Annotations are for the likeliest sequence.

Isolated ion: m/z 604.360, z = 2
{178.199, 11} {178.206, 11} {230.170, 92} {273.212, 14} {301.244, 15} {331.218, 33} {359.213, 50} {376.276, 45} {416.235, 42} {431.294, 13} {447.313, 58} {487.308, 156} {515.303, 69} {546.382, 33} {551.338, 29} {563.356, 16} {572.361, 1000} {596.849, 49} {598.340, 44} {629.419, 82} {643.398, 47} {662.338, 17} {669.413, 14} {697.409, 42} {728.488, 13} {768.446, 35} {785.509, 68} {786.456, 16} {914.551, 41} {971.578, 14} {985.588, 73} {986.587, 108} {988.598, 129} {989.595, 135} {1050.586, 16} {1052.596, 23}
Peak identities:
cleaved tag	230.170
a1	331.218
b1	359.213
y1	376.276
b2	416.235
y2	447.313
a3	487.308
b3	515.303
y3	546.382
p-CH4SO²⁺	572.361
b4-CH4SO	598.340
y4-CH4SO	629.419
b4	662.338
b5-CH4SO	697.409
y5-CH4SO	728.488
b6-CH4SO	768.446
y6-CH4SO	785.509
Match: (+229.16)-EGVM(+15.99)VAK(+229.16)
Probability: 99%
PTMs: a TMT 6/10/11-plex tag on the N-terminus, oxidation on M4 and a TMT 6/10/11-plex tag on K7
Chemical formula: C47[13C]8H96N10[15N]2O15S
Share of listed intensity explained: 71%
Bonds covered: 6 of 6

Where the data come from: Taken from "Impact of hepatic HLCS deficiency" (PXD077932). Sample: Mus musculus. Sample conditions: run type: fraction series; material: liver; genotype: Hlcs floxed; time: 24 h fasted; tmt mix: eGFP-injected control and iCre-injected Hlcs liver knockout; fraction: 13. Proteins were subjected to digestion with trypsin. Fragmentation was carried out by HCD, with Orbitrap Fusion Lumos as the instrument.